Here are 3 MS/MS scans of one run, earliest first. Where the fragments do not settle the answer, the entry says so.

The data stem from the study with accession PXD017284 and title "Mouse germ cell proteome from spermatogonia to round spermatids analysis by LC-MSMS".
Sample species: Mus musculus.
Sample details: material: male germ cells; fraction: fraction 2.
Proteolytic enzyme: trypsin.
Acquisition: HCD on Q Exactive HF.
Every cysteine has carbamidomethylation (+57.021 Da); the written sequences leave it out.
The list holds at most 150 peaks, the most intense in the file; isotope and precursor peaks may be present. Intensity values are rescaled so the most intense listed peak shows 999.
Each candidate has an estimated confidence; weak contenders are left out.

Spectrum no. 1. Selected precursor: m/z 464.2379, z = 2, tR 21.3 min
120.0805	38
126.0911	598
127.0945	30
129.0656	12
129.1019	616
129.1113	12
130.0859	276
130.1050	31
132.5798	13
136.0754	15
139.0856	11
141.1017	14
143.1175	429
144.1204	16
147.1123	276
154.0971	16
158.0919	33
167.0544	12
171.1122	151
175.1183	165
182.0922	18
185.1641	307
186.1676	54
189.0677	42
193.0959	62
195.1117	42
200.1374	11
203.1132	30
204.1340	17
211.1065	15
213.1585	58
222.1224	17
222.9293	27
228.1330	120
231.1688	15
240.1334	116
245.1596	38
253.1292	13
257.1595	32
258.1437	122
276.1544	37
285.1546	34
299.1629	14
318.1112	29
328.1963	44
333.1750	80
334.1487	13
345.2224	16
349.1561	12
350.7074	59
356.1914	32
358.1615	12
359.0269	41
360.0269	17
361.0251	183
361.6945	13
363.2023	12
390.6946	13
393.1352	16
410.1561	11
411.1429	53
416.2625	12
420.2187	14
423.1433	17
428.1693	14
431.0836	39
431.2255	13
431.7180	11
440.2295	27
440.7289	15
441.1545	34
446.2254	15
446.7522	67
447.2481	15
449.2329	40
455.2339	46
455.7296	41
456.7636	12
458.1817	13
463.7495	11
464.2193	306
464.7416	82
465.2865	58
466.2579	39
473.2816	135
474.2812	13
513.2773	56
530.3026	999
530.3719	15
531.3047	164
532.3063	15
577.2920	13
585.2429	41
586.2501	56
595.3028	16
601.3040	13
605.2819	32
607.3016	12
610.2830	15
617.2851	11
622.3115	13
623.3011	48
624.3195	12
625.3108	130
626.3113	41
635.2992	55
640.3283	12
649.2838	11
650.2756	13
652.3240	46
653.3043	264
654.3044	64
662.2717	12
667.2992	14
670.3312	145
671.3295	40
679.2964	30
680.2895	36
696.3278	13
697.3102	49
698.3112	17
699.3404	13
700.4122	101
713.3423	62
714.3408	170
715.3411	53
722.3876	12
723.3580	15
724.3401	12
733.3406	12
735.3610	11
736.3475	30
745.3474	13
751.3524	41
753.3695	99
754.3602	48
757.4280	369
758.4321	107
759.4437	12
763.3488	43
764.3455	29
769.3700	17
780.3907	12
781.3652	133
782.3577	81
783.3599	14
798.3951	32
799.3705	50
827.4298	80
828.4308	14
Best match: unassigned
Measured neutral mass: 926.461 Da

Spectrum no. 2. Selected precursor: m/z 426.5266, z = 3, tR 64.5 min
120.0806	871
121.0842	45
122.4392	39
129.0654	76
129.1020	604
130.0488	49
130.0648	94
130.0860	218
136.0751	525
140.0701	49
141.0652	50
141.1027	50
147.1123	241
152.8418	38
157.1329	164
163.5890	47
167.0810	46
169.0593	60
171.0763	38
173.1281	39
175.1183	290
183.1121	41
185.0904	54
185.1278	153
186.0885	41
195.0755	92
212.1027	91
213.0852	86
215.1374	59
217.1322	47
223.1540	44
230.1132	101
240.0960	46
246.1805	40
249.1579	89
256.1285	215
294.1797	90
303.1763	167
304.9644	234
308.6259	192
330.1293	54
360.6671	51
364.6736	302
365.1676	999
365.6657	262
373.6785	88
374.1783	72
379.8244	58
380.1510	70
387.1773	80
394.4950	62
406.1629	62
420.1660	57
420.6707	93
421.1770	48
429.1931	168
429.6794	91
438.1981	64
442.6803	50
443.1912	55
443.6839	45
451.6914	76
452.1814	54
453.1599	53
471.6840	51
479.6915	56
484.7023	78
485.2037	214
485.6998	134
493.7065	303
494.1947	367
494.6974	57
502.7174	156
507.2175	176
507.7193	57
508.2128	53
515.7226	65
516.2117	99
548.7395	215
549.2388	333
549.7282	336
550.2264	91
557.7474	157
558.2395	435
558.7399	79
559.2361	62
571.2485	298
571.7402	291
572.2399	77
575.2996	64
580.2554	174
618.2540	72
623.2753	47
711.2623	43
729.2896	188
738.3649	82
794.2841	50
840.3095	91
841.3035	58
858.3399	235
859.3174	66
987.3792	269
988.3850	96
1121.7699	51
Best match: no reliable match
Measured neutral mass: 1276.558 Da

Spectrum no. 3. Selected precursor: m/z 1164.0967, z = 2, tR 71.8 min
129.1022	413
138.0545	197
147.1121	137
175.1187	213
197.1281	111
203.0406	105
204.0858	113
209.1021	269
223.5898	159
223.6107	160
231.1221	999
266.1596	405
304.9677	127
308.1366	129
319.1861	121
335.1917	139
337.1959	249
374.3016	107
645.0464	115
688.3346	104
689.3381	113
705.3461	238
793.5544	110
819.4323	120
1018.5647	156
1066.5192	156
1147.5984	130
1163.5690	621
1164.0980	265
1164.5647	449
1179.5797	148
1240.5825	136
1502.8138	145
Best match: none found
Measured neutral mass: 2326.179 Da